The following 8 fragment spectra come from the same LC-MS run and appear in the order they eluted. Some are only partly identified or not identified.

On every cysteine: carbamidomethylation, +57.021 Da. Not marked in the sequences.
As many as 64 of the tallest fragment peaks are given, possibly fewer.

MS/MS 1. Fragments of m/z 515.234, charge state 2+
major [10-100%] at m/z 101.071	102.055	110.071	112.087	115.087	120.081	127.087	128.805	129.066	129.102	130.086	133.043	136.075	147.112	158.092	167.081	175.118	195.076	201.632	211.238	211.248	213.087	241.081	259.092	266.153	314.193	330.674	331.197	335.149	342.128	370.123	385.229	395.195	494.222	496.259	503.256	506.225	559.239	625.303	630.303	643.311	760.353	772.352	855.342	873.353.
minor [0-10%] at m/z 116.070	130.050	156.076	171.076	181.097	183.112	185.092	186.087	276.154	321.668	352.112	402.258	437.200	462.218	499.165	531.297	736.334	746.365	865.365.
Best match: [-17.0265]-QEEEEARR (0.75)
Peak annotations: y1 175.118, y3 402.258, y4 531.297, y4^2+ 266.153, y5^2+ 330.674, y6^2+ 395.195, b2 241.081, b3 370.123, b4 499.165, b7 855.342, y1-NH3 158.092, y2-NH3 314.193, y3-NH3 385.229, y5-NH3 643.311, y5-H2O^2+ 321.668, y6-NH3 772.352, b3-H2O 352.112, a2 213.087, a3 342.128, precursor-H2O^2+ 506.225, int(EE) 259.092, imm Q 101.071, imm E 102.055, imm R-NH3 112.087

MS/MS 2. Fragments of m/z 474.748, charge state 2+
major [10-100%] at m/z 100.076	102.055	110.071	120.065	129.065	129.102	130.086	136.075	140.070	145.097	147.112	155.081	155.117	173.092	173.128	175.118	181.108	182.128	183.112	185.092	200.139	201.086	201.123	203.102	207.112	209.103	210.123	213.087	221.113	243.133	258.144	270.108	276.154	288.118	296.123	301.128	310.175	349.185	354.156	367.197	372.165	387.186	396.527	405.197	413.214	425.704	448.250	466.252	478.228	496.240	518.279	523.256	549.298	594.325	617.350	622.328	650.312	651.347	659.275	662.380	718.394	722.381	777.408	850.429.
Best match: ETTVIEEK (0.98)
Mods: none | Explained intensity: 23% | Cleavages seen: 6 of 7
Peak annotations: y1 147.112, y2 276.154, y3 405.197, y4 518.279, y5 617.350, y6 718.394, y1-H2O 129.102, y1-NH3 130.086, y2-H2O 258.144, y3-H2O 387.186, b2-H2O 213.087, a1 102.055, a2 203.102

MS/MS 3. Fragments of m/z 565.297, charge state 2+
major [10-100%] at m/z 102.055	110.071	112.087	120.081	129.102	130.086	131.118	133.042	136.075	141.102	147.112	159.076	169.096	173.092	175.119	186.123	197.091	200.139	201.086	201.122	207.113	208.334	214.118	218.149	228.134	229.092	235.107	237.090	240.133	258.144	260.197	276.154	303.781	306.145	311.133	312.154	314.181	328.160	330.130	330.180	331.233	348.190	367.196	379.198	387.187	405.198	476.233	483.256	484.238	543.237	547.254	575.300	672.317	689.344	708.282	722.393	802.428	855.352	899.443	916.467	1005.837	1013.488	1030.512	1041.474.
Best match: not identified

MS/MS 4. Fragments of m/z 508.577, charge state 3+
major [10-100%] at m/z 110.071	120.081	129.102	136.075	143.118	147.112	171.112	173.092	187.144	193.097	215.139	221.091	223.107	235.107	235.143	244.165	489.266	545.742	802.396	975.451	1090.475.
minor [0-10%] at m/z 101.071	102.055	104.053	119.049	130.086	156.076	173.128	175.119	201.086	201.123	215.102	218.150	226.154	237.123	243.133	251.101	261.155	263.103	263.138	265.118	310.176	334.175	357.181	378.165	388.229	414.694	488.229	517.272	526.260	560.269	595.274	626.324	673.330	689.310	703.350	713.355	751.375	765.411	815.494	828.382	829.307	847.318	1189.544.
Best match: unknown

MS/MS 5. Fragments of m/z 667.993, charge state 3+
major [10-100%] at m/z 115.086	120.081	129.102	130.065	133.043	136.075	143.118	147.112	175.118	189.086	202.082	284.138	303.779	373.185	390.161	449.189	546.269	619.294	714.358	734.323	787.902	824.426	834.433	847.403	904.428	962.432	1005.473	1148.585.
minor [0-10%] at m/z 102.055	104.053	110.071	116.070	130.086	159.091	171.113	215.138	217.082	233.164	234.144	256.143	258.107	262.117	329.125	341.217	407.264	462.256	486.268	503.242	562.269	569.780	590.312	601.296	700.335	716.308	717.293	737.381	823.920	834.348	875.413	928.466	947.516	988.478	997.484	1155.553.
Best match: none found
Some peaks fit a peptide that may have been co-isolated: STSNLPFQIDSK [z=2] - y1 147.112, b2 189.086, y2 234.144, b4 390.161, y4 462.256, b5 503.242, y5 590.312, y6 737.381, y7 834.433, y8 947.516

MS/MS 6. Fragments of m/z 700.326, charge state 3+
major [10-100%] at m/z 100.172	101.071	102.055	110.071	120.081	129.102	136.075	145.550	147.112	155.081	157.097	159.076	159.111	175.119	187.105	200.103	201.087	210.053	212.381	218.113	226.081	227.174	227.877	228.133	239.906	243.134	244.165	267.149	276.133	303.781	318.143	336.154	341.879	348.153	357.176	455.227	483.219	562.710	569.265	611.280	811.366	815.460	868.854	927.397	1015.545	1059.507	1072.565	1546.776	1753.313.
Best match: not identified

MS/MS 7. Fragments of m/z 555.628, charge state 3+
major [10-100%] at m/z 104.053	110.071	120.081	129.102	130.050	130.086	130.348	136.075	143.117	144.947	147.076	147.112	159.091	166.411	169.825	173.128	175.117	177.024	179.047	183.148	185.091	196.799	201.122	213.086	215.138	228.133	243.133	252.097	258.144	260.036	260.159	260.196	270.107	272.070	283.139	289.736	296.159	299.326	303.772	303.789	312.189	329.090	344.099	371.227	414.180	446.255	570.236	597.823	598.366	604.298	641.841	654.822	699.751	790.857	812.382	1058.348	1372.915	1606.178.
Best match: none found

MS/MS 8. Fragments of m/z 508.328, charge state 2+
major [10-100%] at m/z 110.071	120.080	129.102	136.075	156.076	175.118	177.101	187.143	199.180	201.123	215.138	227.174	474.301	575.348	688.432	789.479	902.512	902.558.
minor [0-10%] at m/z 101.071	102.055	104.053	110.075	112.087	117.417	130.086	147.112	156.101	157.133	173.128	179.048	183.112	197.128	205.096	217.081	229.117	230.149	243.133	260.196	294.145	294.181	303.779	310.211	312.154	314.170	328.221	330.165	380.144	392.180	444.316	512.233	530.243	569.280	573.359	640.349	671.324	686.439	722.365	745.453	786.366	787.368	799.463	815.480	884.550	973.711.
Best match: ILTITKQAK (0.95)
Mods: none | Explained intensity: 58% | Cleavages seen: 6 of 8
Peak annotations: y1 147.112, y4 474.301, y5 575.348, y6 688.432, y7 789.479, y8 902.558, b2 227.174, b3 328.221, y1-H2O 129.102, y1-NH3 130.086, y2-NH3 201.123, y8-H2O 884.550, b3-H2O 310.211, a2 199.180, int(LT-CO) 187.143, int(LT-H2O) 197.128, int(LT) 215.138, int(TK) 230.149, imm Q 101.071

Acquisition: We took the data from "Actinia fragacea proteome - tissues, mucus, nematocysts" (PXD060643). Material from Actinia fragacea was analysed. Sample conditions: extract: SDT buffer protein extract, trypsin digest. Protease for the digest: trypsin. The mass spectrometer used was Q Exactive HF, with HCD as the fragmentation method.